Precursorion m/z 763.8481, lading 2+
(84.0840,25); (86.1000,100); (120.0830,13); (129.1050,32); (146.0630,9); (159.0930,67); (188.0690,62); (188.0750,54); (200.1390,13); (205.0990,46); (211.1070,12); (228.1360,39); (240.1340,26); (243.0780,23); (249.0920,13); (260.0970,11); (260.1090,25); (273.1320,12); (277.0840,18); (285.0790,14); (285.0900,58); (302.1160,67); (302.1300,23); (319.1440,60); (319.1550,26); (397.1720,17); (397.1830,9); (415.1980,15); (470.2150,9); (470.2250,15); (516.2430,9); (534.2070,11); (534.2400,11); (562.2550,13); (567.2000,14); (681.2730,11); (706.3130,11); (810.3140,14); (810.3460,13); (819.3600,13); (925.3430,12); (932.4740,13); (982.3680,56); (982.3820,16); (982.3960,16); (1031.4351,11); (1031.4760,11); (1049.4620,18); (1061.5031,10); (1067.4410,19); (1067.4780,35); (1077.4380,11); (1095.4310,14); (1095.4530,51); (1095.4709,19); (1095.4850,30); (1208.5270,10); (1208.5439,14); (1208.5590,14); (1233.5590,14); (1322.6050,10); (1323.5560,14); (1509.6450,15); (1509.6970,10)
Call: M[Oxidation]EKEFEDGIINW
Chance of being right: 99%
Elemental formula: C68H99N15O23S | Error: +3.8 ppm | Intensity explained: 32% | Bond coverage: 7 of 11 | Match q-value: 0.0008 | From protein: Bcl-2-related protein A1 (BCL2A1, Q16548) | Residues: 75-86 | Protein's organism: Homo sapiens | Neutral mass: 1525.682 Da
Assignments: 120.0830 [imm F], 159.0930 [imm W], 205.0990 [y1], 249.0920 [a2], 277.0840 [b2], 302.1160 [y2-17], 319.1440 [y2], 415.1980 [y3-17], 470.2250 [b4-64], 810.3460 [b6], 925.3430 [b7], 982.3820 [b8], 1031.4760 [b9-64], 1067.4780 [a9], 1077.4380 [b9-18], 1095.4709 [b9], 1208.5439 [b10], 1233.5590 [y10-17], 1322.6050 [b11]

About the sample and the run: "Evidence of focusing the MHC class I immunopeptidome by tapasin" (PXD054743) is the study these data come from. The specimen is from Homo sapiens. The sample: strain: LCL 721.220; material: B-lymphoblast cell line; genotype: HLA-B*44:02 with tapasin; extract: MHC class I immunoaffinity purified peptides, acid eluted; fraction: 8. Keep in mind that nobody digested this sample with a protease before measuring it. Note that the instrument was TripleTOF 5600.